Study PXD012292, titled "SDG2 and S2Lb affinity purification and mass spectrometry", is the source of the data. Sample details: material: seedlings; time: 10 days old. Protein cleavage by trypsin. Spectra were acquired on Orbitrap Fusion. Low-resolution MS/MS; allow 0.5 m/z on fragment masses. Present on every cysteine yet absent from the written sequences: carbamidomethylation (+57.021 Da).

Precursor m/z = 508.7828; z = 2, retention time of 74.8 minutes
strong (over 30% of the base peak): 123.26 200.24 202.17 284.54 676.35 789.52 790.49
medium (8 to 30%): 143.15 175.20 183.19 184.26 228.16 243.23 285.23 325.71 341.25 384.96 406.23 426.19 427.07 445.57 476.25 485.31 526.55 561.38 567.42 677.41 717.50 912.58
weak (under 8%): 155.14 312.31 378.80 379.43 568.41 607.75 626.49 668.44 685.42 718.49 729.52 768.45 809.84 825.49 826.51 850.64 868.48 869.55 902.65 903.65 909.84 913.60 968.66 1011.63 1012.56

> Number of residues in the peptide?
Residues: 8.

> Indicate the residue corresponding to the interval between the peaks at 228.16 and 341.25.
Peak-to-peak difference 113.09; matches leucine or isoleucine (L/I), residue mass 113.08.

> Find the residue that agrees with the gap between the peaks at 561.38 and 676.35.
Observed difference: 114.97. Matching residue: aspartate (D). Residue mass: 115.03.

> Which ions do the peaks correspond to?
y1 at 175.20 | y4 at 561.38 | y5 at 676.35 | y6 at 789.52 | y7 at 902.65 | b2 at 228.16 | b3 at 341.25 | b6 at 729.52 | b7-NH3 at 825.49 | a2 at 200.24 | y5 13C at 677.41 | y6 13C at 790.49 | b7-NH3 13C at 826.51 | y7 13C at 903.65

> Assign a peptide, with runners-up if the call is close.
NILDCILR (prob. 0.99)

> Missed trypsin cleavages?
No missed cleavages.

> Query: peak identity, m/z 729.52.
Identity of m/z 729.52: b6 - the first 6 residues (NILDCI), charge 1+.